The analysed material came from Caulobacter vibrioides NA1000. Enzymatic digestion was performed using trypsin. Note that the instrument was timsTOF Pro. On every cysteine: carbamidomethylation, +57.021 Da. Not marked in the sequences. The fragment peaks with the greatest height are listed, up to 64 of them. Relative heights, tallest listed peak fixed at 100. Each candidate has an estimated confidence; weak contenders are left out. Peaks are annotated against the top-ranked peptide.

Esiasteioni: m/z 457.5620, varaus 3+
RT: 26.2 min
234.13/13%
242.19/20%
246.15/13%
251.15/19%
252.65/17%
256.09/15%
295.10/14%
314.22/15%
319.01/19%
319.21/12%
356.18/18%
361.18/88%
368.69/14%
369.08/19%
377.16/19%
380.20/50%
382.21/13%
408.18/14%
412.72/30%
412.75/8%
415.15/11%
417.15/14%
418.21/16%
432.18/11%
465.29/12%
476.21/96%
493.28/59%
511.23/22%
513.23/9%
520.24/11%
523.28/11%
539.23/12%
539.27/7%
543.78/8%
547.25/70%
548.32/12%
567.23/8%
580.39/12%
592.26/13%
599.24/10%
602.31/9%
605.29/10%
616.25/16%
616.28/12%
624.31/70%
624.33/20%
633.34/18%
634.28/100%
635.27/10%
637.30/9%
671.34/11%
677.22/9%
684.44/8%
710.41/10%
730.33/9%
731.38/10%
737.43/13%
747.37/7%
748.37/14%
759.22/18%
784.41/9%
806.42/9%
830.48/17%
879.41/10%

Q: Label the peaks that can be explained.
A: 246.15 y2, 251.15 b2, 361.18 y3, 380.20 b3, 412.72 b7(2+), 476.21 y4, 493.28 b4, 547.25 y5, 616.28 y6-H2O, 624.31 b5, 634.28 y6, 730.33 y7-NH3, 747.37 y7, 806.42 b7-H2O

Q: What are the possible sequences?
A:
1) LHEIMISADDAR (99%)

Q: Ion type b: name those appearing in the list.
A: b2, b3, b4, b5 and b7.